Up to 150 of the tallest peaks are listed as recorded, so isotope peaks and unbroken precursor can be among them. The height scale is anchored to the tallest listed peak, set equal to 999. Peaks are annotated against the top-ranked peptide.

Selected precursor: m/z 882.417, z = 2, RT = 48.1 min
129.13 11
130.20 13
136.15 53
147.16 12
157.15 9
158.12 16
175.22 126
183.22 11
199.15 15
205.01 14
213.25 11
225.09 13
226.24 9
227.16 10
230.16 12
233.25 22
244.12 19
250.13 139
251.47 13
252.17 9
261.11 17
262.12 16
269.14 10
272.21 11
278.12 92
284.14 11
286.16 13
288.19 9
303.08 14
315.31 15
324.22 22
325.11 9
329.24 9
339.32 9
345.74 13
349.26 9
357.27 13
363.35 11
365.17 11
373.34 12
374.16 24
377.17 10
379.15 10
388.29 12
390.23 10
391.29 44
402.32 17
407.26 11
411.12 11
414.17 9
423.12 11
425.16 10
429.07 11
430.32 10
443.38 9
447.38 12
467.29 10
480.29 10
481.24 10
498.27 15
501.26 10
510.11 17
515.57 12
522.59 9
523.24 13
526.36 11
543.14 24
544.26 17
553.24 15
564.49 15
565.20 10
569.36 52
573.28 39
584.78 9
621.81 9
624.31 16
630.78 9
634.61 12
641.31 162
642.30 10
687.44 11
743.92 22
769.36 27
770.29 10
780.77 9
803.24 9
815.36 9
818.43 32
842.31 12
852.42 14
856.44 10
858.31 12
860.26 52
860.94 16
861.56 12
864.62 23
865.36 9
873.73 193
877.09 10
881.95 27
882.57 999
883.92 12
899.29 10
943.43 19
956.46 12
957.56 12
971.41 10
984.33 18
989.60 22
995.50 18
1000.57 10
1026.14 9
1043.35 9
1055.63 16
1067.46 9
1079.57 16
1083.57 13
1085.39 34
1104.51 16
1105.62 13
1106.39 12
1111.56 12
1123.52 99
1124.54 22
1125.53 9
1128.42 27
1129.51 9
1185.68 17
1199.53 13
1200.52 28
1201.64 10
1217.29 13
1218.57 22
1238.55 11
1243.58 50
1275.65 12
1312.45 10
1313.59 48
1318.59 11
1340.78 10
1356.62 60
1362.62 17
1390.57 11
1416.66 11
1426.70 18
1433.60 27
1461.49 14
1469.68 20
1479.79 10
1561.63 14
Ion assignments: no assignments
Peptide: unknown

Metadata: Taxonomy: Homo sapiens. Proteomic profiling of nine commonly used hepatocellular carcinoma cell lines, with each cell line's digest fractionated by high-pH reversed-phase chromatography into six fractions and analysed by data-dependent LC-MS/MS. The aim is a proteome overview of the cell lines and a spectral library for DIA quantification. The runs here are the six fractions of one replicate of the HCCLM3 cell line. The sample: run type: fraction series; strain: HCCLM3; material: cultured cells; health: hepatocellular carcinoma; medium: DMEM with 10% fetal bovine serum; extract: whole-cell lysate tryptic peptides, high-pH reversed-phase fractionated; fraction: 4. Protease: trypsin. Fragment spectra were generated by HCD and measured on Q Exactive HF. Fragment m/z values are accurate only to about 0.5.